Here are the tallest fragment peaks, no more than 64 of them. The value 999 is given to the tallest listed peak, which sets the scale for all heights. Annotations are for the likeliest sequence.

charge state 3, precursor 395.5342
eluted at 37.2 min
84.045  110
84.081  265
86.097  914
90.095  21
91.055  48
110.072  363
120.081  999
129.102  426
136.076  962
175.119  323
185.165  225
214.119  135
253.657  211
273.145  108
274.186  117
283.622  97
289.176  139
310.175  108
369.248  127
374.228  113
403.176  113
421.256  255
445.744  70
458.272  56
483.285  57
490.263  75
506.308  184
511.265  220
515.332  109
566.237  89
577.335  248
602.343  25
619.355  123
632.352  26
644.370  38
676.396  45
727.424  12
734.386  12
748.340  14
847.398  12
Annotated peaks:
imm. F 120.081
imm. Y 136.076
y1 175.119
y3 421.256
y8²⁺ 511.265
y5 619.355
y2 274.186
int. MRD 403.176
b4²⁺ 283.622
b4 566.237
y7²⁺ 445.744
y6 734.386
Leading candidate: YMRDPTFVR
P(correct): 99%
Mods: none
Formula: C53H81N15O14S
Monoisotopic mass: 1183.5808 Da
Backbone bonds with an ion: 7 of 8
Precursor neutral mass: 1183.581 Da
Order taken from the database: P5-T6

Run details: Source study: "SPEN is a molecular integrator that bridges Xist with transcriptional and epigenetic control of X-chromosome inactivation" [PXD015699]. This sample is of Mus musculus origin. Recorded for this sample: material: nuclear extract; extract: GFP-trap immunoprecipitate. The proteins were cleaved with trypsin. Setup: Q Exactive HF-X, HCD.